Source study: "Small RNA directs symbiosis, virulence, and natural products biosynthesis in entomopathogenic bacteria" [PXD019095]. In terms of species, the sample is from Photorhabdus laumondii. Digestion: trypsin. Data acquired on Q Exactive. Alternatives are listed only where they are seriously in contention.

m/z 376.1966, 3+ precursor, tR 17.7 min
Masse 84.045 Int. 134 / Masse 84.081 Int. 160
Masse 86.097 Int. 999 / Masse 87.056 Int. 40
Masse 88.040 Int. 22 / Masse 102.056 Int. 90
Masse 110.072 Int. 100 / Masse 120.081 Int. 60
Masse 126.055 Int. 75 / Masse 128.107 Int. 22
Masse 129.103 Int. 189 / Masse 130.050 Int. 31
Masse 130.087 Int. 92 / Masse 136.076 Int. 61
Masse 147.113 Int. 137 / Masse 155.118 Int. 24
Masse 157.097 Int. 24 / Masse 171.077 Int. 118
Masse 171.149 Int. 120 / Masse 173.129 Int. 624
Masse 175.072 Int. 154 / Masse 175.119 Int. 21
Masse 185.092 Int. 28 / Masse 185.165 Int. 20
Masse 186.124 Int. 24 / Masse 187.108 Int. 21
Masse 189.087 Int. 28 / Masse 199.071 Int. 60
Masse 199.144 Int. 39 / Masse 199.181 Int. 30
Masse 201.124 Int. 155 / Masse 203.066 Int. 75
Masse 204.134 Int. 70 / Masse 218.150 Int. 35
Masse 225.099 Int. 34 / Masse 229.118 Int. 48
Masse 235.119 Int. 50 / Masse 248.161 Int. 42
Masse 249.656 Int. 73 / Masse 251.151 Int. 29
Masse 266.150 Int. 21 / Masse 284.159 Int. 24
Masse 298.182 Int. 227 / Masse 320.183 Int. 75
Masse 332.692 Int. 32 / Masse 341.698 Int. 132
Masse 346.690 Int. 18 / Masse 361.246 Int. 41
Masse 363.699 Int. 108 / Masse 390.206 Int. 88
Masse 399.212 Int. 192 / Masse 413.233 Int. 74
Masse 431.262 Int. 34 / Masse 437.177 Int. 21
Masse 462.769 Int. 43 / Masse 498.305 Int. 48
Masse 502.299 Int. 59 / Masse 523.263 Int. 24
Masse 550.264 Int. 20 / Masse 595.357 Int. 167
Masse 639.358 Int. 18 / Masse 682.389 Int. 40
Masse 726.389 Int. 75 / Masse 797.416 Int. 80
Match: ESIDSPHLTK [confident, 99%]
PTMs: none
Chemical formula: C48H79N13O18
Monoisotopic mass: 1125.5666 Da
Cleavages seen: 7 of 9
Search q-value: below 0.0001
Measured neutral mass: 1125.568 Da
Order not fixed by the main ion series: E1-I3
Fragment annotation: E-18 immonium (84.05) | K-17 immonium (84.08) | L/I immonium (86.10) | D immonium (88.04) | a1 (102.06) | H immonium (110.07) | y1-18 (129.10) | y1-17 (130.09) | y1 (147.11) | internal-SP-28 (157.10) | internal-DS-28 (175.07) | internal-SP (185.09) | a2 (189.09) | b2-18 (199.07) | internal-DS (203.07) | internal-ID (229.12) | internal-PH (235.12) | y2 (248.16) | y4(2+) (249.66) | internal-HL (251.15) | y5(2+) (298.18) | y6-18(2+) (332.69) | y6(2+) (341.70) | y3 (361.25) | y7-18(2+) (390.21) | y7(2+) (399.21) | internal-DSPH (437.18) | y4 (498.31) | y5 (595.36) | y6 (682.39) | y7 (797.42)
Looks chimeric with: SLVVSHAAGVGK, 3+, precursor 375.55. Ions: b2 (201.12) | y2 (204.13) | y5 (431.26) | y6 (502.30) | y7 (639.36) | y8 (726.39)